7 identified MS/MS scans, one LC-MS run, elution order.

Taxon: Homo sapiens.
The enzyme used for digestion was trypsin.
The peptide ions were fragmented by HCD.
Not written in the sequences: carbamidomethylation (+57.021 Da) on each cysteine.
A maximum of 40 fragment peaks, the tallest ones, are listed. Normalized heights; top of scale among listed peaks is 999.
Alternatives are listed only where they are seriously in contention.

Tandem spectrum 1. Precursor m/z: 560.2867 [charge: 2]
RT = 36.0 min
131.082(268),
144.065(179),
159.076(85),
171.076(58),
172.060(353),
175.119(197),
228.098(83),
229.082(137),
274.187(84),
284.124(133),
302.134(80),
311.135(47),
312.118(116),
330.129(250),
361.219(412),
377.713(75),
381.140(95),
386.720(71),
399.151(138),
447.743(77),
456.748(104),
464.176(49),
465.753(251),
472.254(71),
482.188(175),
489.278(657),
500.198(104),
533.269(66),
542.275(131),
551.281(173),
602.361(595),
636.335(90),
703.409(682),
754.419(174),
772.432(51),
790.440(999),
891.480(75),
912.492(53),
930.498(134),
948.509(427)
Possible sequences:
#1 [Acetyl]-EGTSTLQSVR (0.99)
Calculated mass: 1118.5568 Da; Precursor error: +1.9 ppm; Measured neutral mass: 1118.559 Da; Stretches of unproven order: none
Fragment assignments: 175.119 (y1), 274.187 (y2), 361.219 (y3), 489.278 (y4), 602.361 (y5), 703.409 (y6), 790.440 (y7), 891.480 (y8), 948.509 (y9), 172.060 (b1), 229.082 (b2), 330.129 (b3), 472.254 (y4-NH3), 772.432 (y7-H2O), 386.720 (y7-H2O 2+), 930.498 (y9-H2O), 465.753 (y9-H2O 2+), 312.118 (b3-H2O), 399.151 (b4-H2O), 500.198 (b5-H2O), 144.065 (a1), 302.134 (a3), 551.281 (p-H2O 2+), 131.082 (internal GT-CO), 159.076 (internal GT)

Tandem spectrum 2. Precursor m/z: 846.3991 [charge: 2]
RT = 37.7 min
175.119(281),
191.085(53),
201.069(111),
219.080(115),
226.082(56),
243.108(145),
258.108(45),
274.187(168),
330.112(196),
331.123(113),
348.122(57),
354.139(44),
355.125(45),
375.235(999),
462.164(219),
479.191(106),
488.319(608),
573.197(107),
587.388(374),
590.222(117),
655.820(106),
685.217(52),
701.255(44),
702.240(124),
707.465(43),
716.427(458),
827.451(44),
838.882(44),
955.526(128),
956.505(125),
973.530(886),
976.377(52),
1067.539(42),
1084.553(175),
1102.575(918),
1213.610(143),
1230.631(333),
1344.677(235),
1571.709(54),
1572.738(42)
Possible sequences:
#1 MSENQEQEEVITVR (0.99)
Calculated mass: 1690.7832 Da; Precursor error: +0.3 ppm; Measured neutral mass: 1690.784 Da; Stretches of unproven order: M1-S2, Q7-E8
Fragment assignments: 175.119 (y1), 274.187 (y2), 375.235 (y3), 488.319 (y4), 587.388 (y5), 716.427 (y6), 973.530 (y8), 1102.575 (y9), 1230.631 (y10), 1344.677 (y11), 219.080 (b2), 348.122 (b3), 462.164 (b4), 590.222 (b5), 955.526 (y8-H2O), 956.505 (y8-NH3), 1084.553 (y9-H2O), 1213.610 (y10-NH3), 201.069 (b2-H2O), 330.112 (b3-H2O), 573.197 (b5-NH3), 701.255 (b6-H2O), 702.240 (b6-NH3), 191.085 (a2), 243.108 (internal NQ), 258.108 (internal QE), 331.123 (internal SEN)

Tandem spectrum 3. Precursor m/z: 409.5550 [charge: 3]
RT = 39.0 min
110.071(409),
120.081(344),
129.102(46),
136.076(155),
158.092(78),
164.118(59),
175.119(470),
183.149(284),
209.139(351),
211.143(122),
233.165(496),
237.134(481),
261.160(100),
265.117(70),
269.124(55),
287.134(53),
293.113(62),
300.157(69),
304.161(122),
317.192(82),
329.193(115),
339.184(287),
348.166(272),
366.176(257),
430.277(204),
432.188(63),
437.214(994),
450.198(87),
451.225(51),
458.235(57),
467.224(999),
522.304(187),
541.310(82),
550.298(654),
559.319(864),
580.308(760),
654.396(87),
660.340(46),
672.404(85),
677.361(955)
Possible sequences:
#1 HVEALPLYER (0.99)
Calculated mass: 1225.6455 Da; Precursor error: -1.9 ppm; Measured neutral mass: 1225.643 Da; Stretches of unproven order: H1-V2
Fragment assignments: 175.119 (y1), 304.161 (y2), 467.224 (y3), 580.308 (y4), 677.361 (y5), 339.184 (y5 2+), 237.134 (b2), 366.176 (b3), 437.214 (b4), 550.298 (b5), 158.092 (y1-NH3), 287.134 (y2-NH3), 450.198 (y3-NH3), 660.340 (y5-NH3), 348.166 (b3-H2O), 209.139 (a2), 522.304 (a5), 183.149 (internal LP-CO), 211.143 (internal LP), 265.117 (internal YE-CO), 293.113 (internal YE), 300.157 (internal VEA), 110.071 (immonium H), 136.076 (immonium Y)

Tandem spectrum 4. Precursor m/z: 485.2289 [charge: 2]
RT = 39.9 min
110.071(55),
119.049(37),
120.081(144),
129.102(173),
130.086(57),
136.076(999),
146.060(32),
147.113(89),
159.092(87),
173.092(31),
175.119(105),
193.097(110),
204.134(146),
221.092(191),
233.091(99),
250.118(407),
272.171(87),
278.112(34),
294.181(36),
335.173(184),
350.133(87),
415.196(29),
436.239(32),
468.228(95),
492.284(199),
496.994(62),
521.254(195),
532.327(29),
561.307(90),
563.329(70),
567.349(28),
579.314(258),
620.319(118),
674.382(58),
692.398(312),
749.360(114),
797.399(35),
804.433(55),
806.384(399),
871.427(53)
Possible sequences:
#1 YGEVWMGK (0.99)
Calculated mass: 968.4426 Da; Precursor error: +0.7 ppm; Measured neutral mass: 968.443 Da; Stretches of unproven order: none
Fragment assignments: 147.113 (y1), 204.134 (y2), 335.173 (y3), 521.254 (y4), 620.319 (y5), 749.360 (y6), 806.384 (y7), 221.092 (b2), 350.133 (b3), 129.102 (y1-H2O), 130.086 (y1-NH3), 193.097 (a2), 415.196 (internal EVW), 136.076 (immonium Y), 159.092 (immonium W)

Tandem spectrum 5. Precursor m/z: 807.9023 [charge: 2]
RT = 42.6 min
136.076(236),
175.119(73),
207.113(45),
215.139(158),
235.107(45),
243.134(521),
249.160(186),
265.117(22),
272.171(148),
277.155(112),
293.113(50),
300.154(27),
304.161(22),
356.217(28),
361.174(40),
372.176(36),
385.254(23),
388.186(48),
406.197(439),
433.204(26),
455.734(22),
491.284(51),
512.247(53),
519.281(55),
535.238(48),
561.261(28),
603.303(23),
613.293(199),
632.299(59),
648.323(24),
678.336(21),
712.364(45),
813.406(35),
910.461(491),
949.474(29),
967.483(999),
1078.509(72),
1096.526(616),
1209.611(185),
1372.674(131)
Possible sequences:
#1 LEYLEGPTVTSSYR (0.99)
Calculated mass: 1613.7937 Da; Precursor error: -2.3 ppm; Measured neutral mass: 1613.790 Da; Stretches of unproven order: L1-E2, S11-Y13
Fragment assignments: 175.119 (y1), 512.247 (y4), 613.293 (y5), 712.364 (y6), 813.406 (y7), 910.461 (y8), 455.734 (y8 2+), 967.483 (y9), 1096.526 (y10), 1209.611 (y11), 1372.674 (y12), 243.134 (b2), 406.197 (b3), 519.281 (b4), 648.323 (b5), 949.474 (y9-H2O), 1078.509 (y10-H2O), 388.186 (b3-H2O), 215.139 (a2), 491.284 (a4), 249.160 (internal YL-CO), 265.117 (internal EY-CO), 277.155 (internal YL), 293.113 (internal EY), 300.154 (internal LEG), 535.238 (internal EYLE), 136.076 (immonium Y)

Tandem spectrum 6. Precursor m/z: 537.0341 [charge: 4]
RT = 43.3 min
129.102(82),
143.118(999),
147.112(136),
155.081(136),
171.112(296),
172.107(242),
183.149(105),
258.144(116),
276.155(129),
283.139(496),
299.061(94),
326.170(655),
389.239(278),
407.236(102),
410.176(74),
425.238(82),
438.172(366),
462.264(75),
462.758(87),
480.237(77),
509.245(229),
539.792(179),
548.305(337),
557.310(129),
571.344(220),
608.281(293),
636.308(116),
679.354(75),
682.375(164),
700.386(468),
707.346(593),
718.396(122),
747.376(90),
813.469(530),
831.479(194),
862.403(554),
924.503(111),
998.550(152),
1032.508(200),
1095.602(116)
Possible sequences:
#1 AVGGDHAVPLDPGQLETVLEK (0.90)
Calculated mass: 2144.1113 Da; Precursor error: -1.9 ppm; Measured neutral mass: 2144.107 Da; Stretches of unproven order: A1-V2, G3-A7, P9-D11, P12-Q14, E16-V18
Fragment assignments: 147.112 (y1), 276.155 (y2), 389.239 (y3), 718.396 (y6), 831.479 (y7), 557.310 (y10 2+), 171.112 (b2), 608.281 (b7), 707.346 (b8), 1032.508 (b11), 129.102 (y1-H2O), 258.144 (y2-H2O), 571.344 (y5-H2O), 700.386 (y6-H2O), 813.469 (y7-H2O), 407.236 (y7-H2O 2+), 998.550 (y9-H2O), 1095.602 (y10-H2O), 548.305 (y10-H2O 2+), 143.118 (a2), 679.354 (a8), 155.081 (internal PG), 283.139 (internal PGQ), 326.170 (internal PLD), 425.238 (internal VPLD)

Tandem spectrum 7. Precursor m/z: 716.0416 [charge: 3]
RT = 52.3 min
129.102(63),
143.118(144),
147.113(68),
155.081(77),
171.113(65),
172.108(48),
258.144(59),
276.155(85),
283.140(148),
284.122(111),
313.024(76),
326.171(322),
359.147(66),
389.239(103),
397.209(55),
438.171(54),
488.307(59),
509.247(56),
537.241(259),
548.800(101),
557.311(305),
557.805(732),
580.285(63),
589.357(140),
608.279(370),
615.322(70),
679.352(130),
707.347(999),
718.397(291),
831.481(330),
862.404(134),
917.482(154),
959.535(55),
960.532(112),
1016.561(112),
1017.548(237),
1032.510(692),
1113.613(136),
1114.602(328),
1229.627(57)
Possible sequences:
#1 AVGGDHAVPLDPGQ[Deamidated]LETVLEK (0.90)
#2 AVGGDHAVPLDPGQLETVLEK isolated at M+1 (0.05)
Calculated mass: 2145.0954 Da; Precursor error: +3.5 ppm; Measured neutral mass: 2145.103 Da; Stretches of unproven order: A1-V2, G3-H6, P9-L10
Fragment assignments for the first candidate: 147.113 (y1), 276.155 (y2), 389.239 (y3), 488.307 (y4), 589.357 (y5), 718.397 (y6), 831.481 (y7), 960.532 (y8), 1017.548 (y9), 1114.602 (y10), 557.805 (y10 2+), 1229.627 (y11), 615.322 (y11 2+), 171.113 (b2), 537.241 (b6), 608.279 (b7), 707.347 (b8), 917.482 (b10), 1032.510 (b11), 129.102 (y1-H2O), 258.144 (y2-H2O), 548.800 (y10-H2O 2+), 143.118 (a2), 509.247 (a6), 580.285 (a7), 679.352 (a8), 155.081 (internal PG), 284.122 (internal PGQ[Deamidated]), 326.171 (internal PLD), 397.209 (internal PGQ[Deamidated]L)